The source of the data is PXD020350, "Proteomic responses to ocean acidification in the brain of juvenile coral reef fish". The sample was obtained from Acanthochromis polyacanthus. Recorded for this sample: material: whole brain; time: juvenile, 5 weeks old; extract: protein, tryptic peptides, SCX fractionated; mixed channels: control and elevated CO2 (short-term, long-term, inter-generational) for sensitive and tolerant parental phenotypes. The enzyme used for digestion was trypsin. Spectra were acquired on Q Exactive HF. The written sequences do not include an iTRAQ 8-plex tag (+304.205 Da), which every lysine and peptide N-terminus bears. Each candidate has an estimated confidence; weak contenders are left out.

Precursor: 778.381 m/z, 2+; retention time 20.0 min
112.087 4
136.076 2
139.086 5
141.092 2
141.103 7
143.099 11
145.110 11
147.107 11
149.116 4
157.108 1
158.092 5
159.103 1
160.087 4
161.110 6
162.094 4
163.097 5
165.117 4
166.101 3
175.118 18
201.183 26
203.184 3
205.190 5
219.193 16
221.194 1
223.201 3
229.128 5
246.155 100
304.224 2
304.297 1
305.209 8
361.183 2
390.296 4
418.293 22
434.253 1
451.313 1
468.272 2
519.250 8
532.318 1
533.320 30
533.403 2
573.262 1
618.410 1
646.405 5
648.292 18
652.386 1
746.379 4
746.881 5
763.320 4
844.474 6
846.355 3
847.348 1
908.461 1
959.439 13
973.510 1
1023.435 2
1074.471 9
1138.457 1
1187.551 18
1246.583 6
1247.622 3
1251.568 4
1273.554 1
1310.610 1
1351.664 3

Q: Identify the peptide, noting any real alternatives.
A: LDLM[Oxidation]DEGTDAR 0.99

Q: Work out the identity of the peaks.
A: 246.155 [y2], 533.320 [b2], 418.293 [b1], 175.118 [y1], 648.292 [y6], 959.439 [y9-CH4SO], 1074.471 [y10-CH4SO], 519.250 [y5], 844.474 [b5-CH4SO], 158.092 [y1-NH3], 229.128 [y2-NH3], 746.881 [precursor-CH4SO++ 13C], 646.405 [b3], 746.379 [precursor-CH4SO++], 390.296 [a1], 112.087 [imm(R-NH3)], 763.320 [y7], 846.355 [y8-CH4SO], 361.183 [y3], 1023.435 [y9], 157.108 [y1-H2O], 618.410 [a3], 1310.610 [b9], 908.461 [b5], 1138.457 [y10], 973.510 [b6-CH4SO]

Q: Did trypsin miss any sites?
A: No site was missed.

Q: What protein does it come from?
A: Interferon-induced GTP-binding protein Mx (A0A3Q1GSW4), residues 207 to 217; the same sequence is also encoded elsewhere (other genes: 2).